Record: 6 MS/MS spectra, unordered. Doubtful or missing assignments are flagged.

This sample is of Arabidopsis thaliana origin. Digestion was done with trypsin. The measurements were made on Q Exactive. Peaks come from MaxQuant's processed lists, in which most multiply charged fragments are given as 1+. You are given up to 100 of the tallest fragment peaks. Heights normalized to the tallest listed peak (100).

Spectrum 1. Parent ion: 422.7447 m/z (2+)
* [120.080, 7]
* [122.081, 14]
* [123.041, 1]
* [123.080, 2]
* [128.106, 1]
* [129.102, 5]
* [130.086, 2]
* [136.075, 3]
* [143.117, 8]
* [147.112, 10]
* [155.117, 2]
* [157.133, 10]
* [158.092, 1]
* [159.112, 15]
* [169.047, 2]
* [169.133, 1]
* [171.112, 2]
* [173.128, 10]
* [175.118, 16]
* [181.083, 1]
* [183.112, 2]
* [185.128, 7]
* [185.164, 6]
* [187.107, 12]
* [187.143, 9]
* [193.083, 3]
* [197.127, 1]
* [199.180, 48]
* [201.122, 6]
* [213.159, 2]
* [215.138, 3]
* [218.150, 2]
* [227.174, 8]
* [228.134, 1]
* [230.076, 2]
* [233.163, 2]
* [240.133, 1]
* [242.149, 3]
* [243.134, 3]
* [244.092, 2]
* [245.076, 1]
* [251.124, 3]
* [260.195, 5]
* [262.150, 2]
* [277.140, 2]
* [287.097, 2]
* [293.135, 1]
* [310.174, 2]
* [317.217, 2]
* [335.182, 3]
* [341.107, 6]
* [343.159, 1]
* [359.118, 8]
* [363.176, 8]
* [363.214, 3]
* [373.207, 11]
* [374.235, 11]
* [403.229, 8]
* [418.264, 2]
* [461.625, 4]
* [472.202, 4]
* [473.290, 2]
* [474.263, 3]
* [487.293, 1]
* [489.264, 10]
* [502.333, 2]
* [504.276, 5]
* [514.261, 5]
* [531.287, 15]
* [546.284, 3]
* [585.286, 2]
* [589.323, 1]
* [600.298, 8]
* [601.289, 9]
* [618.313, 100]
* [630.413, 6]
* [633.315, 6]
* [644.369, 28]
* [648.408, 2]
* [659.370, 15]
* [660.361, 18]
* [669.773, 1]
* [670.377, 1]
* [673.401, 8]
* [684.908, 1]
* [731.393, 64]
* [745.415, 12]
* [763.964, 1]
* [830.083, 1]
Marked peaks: 129.102 is y1-H2O | 130.086 is y1-NH3 | 147.112 is y1 | 199.180 is a2 | 215.138 is LE-CO internal | 227.174 is b2 | 228.134 is NL internal | 230.076 is DN internal | 243.134 is LE internal | 245.076 is ED internal | 260.195 is y2 | 341.107 is EDN-H2O internal | 343.159 is DNL internal | 359.118 is EDN internal | 374.235 is y3 | 472.202 is LEDN internal | 489.264 is y4 | 585.286 is b5 | 600.298 is y5-H2O | 618.313 is y5 | 731.393 is y6
Potential peptides:
1. ILEDNLK (prob. 90%)
Monoisotopic mass: 843.4702 Da
Bond coverage: 6 of 6
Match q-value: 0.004
Organism: Arabidopsis thaliana
Residues whose order the peaks leave open: none

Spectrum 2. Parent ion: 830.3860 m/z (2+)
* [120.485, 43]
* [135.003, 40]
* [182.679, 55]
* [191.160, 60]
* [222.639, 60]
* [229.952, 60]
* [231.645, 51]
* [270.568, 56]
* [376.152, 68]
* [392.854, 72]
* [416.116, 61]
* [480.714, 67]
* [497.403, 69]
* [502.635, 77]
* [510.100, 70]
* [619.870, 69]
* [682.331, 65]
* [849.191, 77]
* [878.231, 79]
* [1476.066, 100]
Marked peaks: -
Potential peptides: no confident match

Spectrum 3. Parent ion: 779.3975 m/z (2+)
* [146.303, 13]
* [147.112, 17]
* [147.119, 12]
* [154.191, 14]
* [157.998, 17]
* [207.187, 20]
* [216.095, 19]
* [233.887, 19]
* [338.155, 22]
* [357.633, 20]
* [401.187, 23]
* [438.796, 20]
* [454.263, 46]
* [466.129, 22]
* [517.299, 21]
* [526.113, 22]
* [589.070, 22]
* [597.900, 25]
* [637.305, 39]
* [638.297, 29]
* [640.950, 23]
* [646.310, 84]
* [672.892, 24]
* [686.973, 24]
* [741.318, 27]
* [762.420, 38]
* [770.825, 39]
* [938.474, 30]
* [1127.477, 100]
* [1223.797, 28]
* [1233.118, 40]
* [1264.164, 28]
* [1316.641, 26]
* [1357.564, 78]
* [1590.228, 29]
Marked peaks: -
Potential peptides: none found

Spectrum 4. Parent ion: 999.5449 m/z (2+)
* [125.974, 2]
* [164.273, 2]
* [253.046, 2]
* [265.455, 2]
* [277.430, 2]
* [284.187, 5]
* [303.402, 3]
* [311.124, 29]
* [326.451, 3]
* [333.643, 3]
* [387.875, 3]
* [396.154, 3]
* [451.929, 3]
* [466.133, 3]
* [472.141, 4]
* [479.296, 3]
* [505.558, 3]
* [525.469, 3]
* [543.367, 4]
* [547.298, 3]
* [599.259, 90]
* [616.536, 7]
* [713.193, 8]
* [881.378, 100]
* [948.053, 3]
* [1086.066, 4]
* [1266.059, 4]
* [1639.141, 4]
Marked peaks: 547.298 is b5
Potential peptides:
1. GQIFTISYLIDSLGLTEK (prob. 35%)

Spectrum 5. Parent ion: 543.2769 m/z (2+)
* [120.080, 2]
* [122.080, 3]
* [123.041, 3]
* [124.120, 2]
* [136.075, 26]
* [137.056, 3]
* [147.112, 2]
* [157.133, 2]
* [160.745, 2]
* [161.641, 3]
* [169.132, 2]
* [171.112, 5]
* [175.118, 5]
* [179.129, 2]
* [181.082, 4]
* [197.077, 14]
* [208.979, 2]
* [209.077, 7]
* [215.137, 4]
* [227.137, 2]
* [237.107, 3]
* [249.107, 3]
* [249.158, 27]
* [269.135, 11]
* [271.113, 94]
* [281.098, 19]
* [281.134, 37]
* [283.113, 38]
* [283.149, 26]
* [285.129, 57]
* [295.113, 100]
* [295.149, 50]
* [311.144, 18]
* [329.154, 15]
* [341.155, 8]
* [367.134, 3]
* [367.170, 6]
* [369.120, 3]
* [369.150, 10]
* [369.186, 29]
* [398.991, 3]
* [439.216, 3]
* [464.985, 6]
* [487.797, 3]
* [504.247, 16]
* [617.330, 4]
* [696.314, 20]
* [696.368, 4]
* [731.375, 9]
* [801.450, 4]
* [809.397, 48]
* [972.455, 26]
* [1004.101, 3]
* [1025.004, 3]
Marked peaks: 136.075 is immonium Y | 147.112 is y1 | 249.158 is a2 | 439.216 is y3 | 696.314 is y5 | 809.397 is y6 | 972.455 is y7
Potential peptides:
1. LYIEQYEK (prob. 60%)

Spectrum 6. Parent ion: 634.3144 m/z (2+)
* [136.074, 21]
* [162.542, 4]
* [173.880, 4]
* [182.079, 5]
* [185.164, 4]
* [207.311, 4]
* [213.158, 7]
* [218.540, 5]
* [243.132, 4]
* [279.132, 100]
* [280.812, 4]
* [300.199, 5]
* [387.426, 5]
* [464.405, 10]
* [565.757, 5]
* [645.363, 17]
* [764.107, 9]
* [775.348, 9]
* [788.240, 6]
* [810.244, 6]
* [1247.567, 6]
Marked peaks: -
Potential peptides: not identified